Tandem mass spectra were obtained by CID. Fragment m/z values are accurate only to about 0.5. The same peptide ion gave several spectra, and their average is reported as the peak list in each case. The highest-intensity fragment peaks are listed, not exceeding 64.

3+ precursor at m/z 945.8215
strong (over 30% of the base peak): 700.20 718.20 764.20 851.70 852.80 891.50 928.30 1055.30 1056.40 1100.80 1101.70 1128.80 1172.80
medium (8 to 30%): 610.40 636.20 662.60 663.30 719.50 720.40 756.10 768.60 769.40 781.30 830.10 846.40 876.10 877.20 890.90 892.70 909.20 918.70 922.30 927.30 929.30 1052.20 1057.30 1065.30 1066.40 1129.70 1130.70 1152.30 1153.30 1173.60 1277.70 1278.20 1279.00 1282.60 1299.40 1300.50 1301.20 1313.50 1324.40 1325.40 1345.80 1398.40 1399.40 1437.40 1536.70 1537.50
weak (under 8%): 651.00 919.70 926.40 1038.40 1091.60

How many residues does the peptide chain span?
28 amino acid residues.

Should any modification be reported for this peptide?
None.

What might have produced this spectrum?
LPAPLSGPPPQPGDIVFSNPMLGGPDHK
Assignment confidence: 99%

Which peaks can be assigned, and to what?
636.20 -> b7 | 662.60 -> b14 2+ | 719.50 -> b15 2+ | 756.10 -> y14 2+ | 890.90 -> y17 2+ | 927.30 -> b10 | 1038.40 -> b11-NH3 | 1055.30 -> b11 | 1056.40 -> b11 iso1 | 1065.30 -> y10 | 1066.40 -> y10 iso1 | 1091.60 -> y21-H2O 2+ | 1100.80 -> y21 2+ | 1128.80 -> y22 2+ | 1152.30 -> y11 | 1153.30 -> y11 iso1 | 1172.80 -> y23 2+ | 1277.70 -> y25 2+ | 1299.40 -> y12 | 1300.50 -> y12 iso1 | 1313.50 -> y26 2+ | 1324.40 -> b14 | 1325.40 -> b14 iso1 | 1398.40 -> y13 | 1399.40 -> y13 iso1 | 1536.70 -> b16 | 1537.50 -> b16 iso1

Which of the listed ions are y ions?
y10, y11, y12, y13, y14, y17, y21, y22, y23, y25 and y26.